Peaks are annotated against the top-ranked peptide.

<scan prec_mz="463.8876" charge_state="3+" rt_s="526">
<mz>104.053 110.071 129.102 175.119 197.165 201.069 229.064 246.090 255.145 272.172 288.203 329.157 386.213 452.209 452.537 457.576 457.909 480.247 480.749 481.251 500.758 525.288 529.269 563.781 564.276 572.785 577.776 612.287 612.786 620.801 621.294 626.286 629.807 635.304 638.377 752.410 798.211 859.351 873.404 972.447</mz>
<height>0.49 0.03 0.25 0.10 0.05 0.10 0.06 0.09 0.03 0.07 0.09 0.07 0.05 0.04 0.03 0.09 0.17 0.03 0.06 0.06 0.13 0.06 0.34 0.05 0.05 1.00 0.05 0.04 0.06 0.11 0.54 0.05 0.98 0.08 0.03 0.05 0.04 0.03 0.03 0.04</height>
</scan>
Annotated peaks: y10^2+ (572.785), y11^2+ (629.807), y11-NH3^2+ (621.294), imm(M) (104.053), y9^2+ (529.269), y8^2+ (500.758), y11-H2O^2+ (620.801), y1 (175.119), b2 (246.090), y2 (272.172), b2-NH3 (229.064), y4-NH3 (525.288), y6-NH3 (752.410), y3 (386.213), y10-NH3^2+ (564.276), y10-H2O^2+ (563.781), y5-NH3 (638.377), y2-NH3 (255.145)
Peptide call: MNSGGC[Propionamide]NIRNPR
Assignment confidence: fair, 75%
Runners-up: n/a

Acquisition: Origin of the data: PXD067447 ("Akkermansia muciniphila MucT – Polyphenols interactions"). The material is from Akkermansia muciniphila ATCC BAA-835. The sample: strain: MucT (ATCC BAA-835); material: cells; medium: basal medium; treatment: vehicle control; time: 12 h. The protease here was trypsin. Instrument and fragmentation method: Orbitrap Exploris 480, HCD.